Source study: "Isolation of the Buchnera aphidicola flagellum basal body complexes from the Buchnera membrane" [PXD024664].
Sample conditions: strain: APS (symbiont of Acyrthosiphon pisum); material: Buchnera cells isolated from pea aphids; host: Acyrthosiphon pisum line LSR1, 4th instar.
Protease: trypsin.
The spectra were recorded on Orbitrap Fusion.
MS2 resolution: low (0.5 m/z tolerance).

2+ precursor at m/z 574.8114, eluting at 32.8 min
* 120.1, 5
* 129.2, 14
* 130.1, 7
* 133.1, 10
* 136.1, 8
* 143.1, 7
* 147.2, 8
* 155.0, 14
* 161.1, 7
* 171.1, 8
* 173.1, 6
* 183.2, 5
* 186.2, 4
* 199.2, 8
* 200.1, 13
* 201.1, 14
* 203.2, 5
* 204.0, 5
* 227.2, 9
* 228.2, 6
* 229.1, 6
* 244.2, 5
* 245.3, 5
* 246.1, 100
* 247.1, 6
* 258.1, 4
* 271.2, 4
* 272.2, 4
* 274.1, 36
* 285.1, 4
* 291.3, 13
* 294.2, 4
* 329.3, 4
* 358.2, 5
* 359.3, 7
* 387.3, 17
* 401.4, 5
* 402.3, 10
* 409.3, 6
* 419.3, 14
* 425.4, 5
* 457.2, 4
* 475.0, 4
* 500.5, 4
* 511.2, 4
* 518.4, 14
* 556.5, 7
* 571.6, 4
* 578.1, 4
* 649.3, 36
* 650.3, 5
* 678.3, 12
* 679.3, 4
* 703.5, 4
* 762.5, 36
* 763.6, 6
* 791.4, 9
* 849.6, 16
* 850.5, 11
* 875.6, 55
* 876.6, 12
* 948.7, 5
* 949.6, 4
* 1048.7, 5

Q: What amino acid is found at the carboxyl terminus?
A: Lysine, written K.

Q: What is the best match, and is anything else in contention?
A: C[Carbamidomethyl]ILLMVQSGK, confident

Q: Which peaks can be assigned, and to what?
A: 129.2 = y_1-H2O, 133.1 = a_1, 147.2 = y_1, 186.2 = y_2-H2O, 246.1 = a_2, 274.1 = b_2, 291.3 = y_3, 359.3 = a_3, 387.3 = b_3, 401.4 = y_4-H2O, 402.3 = y_4-NH3, 419.3 = y_4, 518.4 = y_5, 649.3 = y_6, 650.3 = y_6 M+1, 762.5 = y_7, 763.6 = y_7 M+1, 875.6 = y_8, 876.6 = y_8 M+1

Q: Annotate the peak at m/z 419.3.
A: Peak m/z 419.3 -> y_4: the last 4 residues (QSGK), charge 1+.